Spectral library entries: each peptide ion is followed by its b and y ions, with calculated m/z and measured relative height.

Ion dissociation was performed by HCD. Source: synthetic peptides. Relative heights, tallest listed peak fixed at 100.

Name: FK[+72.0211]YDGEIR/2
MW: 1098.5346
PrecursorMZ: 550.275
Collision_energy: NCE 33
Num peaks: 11
175.119 13 y1
288.203 18 y2
348.192 17 b2
417.246 2 y3
474.267 26 y4
476.740 4 y7 2+
511.255 1 b3
589.294 22 y5
626.282 1 b4
752.357 100 y6
952.473 14 y7

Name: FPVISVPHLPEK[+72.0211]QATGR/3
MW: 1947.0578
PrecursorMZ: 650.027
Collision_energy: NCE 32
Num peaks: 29
175.119 19 y1
232.140 3 y2
245.128 30 b2
333.188 3 y3
344.197 37 b3
404.225 1 y4
439.250 19 b8 2+
457.281 2 b4
479.751 23 y8 2+
532.284 6 y5
536.293 16 y9 2+
544.313 4 b5
544.319 4 b10 2+
604.823 4 y10 2+
643.381 5 b6
653.349 47 y11 2+
702.883 11 y12 2+
732.400 11 y6
740.434 3 b7
746.399 15 y13 2+
802.941 24 y14 2+
852.476 14 y15 2+
877.493 4 b8
887.480 1 b16 2+
958.495 100 y8
1071.579 16 y9
1208.638 1 y10
1305.691 22 y11
1491.791 3 y13

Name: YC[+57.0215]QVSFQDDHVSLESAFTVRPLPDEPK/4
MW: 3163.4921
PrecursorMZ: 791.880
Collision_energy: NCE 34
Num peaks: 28
147.113 19 y1
187.108 4 y3 2+
244.166 100 y2
324.101 45 b2
373.208 7 y3
452.160 22 b3
488.235 2 y4
585.288 13 y5
728.893 6 y13 2+
795.425 6 y7
843.087 10 y22 3+
849.957 7 y15 2+
872.098 20 y23 3+
893.473 30 y16 2+
905.120 9 y24 3+
913.387 3 b7
943.007 18 y17 2+
947.807 3 y25 3+
951.526 4 y8
1011.536 10 y18 2+
1126.563 10 y20 2+
1151.642 5 y10
1290.613 5 b22 2+
1298.710 9 y11
1307.643 4 y23 2+
1456.779 11 y13
1585.822 3 y14
1785.938 7 y16

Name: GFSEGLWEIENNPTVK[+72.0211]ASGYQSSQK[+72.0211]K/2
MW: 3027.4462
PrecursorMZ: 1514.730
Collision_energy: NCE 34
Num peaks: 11
347.229 41 y2
475.287 12 y3
562.320 37 y4
649.352 68 y5
777.357 17 b7
940.473 21 y7
997.495 52 y8
1084.527 67 y9
1155.564 100 y10
1355.680 88 y11
1652.849 61 y14

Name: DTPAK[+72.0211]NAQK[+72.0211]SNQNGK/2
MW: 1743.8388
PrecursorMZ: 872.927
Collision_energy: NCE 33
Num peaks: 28
147.113 6 y1
204.134 20 y2
217.082 6 b2
314.135 5 b3
318.177 30 y3
385.172 12 b4
446.236 14 y4
488.246 1 y8 2+
560.279 28 y5
585.288 13 b5
647.311 72 y6
680.844 10 y11 2+
699.331 3 b6
716.363 2 y12 2+
764.889 100 y13 2+
770.368 6 b7
771.363 1 b13 2+
815.413 2 y14 2+
847.427 52 y7
898.427 5 b8
975.485 35 y8
1046.522 55 y9
1098.543 3 b9
1160.565 96 y10
1185.575 1 b10
1360.682 32 y11
1431.719 15 y12
1528.771 12 y13

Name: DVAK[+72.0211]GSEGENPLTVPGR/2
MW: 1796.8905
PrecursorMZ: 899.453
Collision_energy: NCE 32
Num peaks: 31
175.119 8 y1
215.103 14 b2
232.140 2 y2
286.140 9 b3
329.193 100 y3
428.262 20 y4
473.212 1 b9 2+
486.256 5 b4
529.309 10 y5
543.277 4 b5
630.309 2 b6
635.302 1 b12 2+
642.393 1 y6
739.446 16 y7
759.352 1 b7
792.405 1 y15 2+
816.373 1 b8
853.489 9 y8
945.416 2 b9
982.532 2 y9
1039.553 11 y10
1059.459 4 b10
1156.512 1 b11
1168.596 6 y11
1255.628 7 y12
1269.596 1 b12
1312.649 34 y13
1370.643 1 b13
1469.712 1 b14
1512.765 2 y14
1583.802 1 y15

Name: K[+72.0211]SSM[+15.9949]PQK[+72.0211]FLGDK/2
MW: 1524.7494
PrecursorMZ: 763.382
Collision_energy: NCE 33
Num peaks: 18
147.113 56 y1
262.140 3 y2
288.155 26 b2
319.161 26 y3
375.187 32 b3
432.245 18 y4
502.774 8 y8 2+
522.223 9 b4
576.292 9 y9 2+
579.314 27 y5
779.430 16 y6
907.488 6 y7
947.450 3 b7
1004.541 100 y8
1151.577 11 y9
1238.609 17 y10
1325.641 12 y11
1379.651 4 b11

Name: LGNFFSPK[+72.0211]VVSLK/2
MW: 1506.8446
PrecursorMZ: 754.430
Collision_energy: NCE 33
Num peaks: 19
147.113 14 y1
171.113 16 b2
260.197 6 y2
285.156 61 b3
347.229 23 y3
421.771 9 y7 2+
432.224 12 b4
446.297 26 y4
465.287 4 y8 2+
545.366 16 y5
579.293 4 b5
745.482 5 y6
842.535 81 y7
929.567 100 y8
1062.562 9 b9
1076.635 76 y9
1223.703 20 y10
1337.746 2 y11
1394.768 7 y12

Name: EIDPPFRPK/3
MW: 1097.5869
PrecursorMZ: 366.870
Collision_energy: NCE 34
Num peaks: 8
147.113 8 y1
244.166 7 y2
322.698 24 y5 2+
371.224 20 y6 2+
400.267 5 y3
547.335 21 y4
644.388 100 y5
741.441 3 y6

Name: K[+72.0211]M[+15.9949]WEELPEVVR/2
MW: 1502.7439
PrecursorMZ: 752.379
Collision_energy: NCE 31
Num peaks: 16
175.119 36 y1
274.187 8 y2
348.159 80 b2
373.256 13 y3
502.298 5 y4
534.238 11 b3
566.255 11 b8 2+
578.803 4 y9 2+
599.351 54 y5
652.321 13 y10 2+
663.281 16 b4
712.435 40 y6
792.323 7 b5
841.478 37 y7
970.520 61 y8
1156.600 100 y9

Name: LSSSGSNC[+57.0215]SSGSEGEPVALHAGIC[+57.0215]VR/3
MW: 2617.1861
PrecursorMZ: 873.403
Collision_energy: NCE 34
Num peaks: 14
175.119 90 y1
201.123 22 b2
338.184 17 y6 2+
406.713 43 y7 2+
434.218 21 y3
596.835 32 y11 2+
604.324 69 y5
675.361 58 y6
689.867 23 y13 2+
812.420 87 y7
913.447 26 y18 2+
925.504 25 y8
996.541 52 y9
1192.662 100 y11

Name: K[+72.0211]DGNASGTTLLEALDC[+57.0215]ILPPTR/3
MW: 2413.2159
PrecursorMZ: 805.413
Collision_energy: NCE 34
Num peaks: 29
175.119 5 y1
235.640 2 y4 2+
276.167 1 y2
316.150 2 b2
323.146 1 b6 2+
373.172 1 b3
373.219 5 y3
402.180 1 b8 2+
452.704 1 b9 2+
470.272 100 y4
487.215 1 b4
509.246 3 b10 2+
558.252 5 b5
565.788 7 b11 2+
583.356 12 y5
630.309 6 b12 2+
645.284 1 b6
665.828 4 b13 2+
696.440 4 y6
702.305 1 b7
722.370 1 b14 2+
803.353 1 b8
904.401 3 b9
1017.485 7 b10
1130.569 4 b11
1259.611 3 b12
1330.649 4 b13
1443.733 1 b14
1558.760 1 b15